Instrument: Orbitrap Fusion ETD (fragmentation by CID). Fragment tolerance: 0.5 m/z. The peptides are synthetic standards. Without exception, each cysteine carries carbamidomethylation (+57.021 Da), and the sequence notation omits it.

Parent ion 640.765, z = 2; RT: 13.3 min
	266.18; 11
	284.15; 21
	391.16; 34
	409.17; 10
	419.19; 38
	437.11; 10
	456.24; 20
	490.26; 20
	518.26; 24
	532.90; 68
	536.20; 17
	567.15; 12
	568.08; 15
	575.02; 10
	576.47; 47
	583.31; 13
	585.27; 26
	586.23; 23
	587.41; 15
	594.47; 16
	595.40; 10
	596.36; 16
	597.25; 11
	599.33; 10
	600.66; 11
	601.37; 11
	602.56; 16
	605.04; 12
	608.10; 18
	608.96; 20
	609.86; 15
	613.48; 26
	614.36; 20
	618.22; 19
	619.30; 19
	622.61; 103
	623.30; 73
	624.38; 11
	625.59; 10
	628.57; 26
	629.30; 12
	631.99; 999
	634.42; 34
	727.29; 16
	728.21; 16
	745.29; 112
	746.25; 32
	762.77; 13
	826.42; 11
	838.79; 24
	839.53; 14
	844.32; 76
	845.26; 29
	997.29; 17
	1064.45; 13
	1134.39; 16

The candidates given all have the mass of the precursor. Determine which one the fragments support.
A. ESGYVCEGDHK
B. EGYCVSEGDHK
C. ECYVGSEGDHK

A, namely ESGYVCEGDHK. Counting the matched b and y ions gives 13 for A, 8 for B and 8 for C.

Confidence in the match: very strong
Ions assigned:
mz,ion
284.15,y2
419.19,b4-H2O
518.26,b5-H2O
532.90,y9^2
576.47,y10^2
585.27,y5
631.99,parent-H2O^2
745.29,y6
746.25,y6 isotope
844.32,y7
845.26,y7 isotope